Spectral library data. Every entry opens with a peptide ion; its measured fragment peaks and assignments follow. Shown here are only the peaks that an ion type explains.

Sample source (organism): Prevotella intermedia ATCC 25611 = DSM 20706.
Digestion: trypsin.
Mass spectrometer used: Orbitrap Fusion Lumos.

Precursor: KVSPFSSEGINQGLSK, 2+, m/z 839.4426
120.080 -> I=141 (imm. F)
129.102 -> I=813 (y(1)-H2O)
147.112 -> I=229 (y(1))
171.112 -> I=402 (internal GI)
228.170 -> I=183 (b(2))
234.145 -> I=433 (y(2))
315.202 -> I=461 (b(3))
332.161 -> I=215 (internal SPF)
404.251 -> I=337 (y(4))
532.306 -> I=247 (y(5))
646.351 -> I=431 (b(6))
682.345 -> I=250 (y(13)²⁺)
725.864 -> I=214 (y(14)²⁺)
816.454 -> I=385 (y(8))
830.930 -> I=279 (precursor-NH3²⁺)
1032.529 -> I=543 (b(10))
1119.566 -> I=651 (y(11))
1363.683 -> I=1000 (y(13))
1450.714 -> I=602 (y(14))
1549.779 -> I=299 (y(15))
Match probability: 0.99